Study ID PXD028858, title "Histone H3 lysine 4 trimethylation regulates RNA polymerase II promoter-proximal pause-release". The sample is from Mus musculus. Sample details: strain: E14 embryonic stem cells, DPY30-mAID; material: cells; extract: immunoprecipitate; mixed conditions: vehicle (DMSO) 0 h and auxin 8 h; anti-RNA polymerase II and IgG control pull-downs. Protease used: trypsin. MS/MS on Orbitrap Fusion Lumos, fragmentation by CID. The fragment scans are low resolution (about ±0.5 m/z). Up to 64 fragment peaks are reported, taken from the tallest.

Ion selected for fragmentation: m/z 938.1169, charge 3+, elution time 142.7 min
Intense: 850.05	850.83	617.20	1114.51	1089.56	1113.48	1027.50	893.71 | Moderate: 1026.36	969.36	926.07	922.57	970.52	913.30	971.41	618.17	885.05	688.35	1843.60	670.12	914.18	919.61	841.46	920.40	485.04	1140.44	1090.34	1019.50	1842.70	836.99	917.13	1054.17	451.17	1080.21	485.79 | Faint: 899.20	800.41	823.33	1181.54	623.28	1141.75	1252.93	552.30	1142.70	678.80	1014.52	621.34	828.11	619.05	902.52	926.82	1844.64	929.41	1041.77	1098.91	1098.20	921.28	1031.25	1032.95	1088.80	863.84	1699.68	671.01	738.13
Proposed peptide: [TMTpro]-NVM[Oxidation]SAFGLTDDQVSGPPSAPTEDR isolated at M+1 (70%); [TMTpro]-NVM[Oxidation]SAFGLTDDQ[Deamidated]VSGPPSAPTEDR (15%)
Protein's organism: Mus musculus
Matched peaks (first sequence): y5 at 617.20; y5 iso1 at 618.17; b9(2+) at 621.34; y6 at 688.35; b12(2+) at 800.41; b5 at 823.33; b13(2+) at 850.05; b14(2+) at 893.71; y9 at 969.36; y10 at 1026.36; b7 at 1027.50; b19(2+) at 1098.20; y11 at 1113.48; b8 at 1140.44; b15 at 1842.70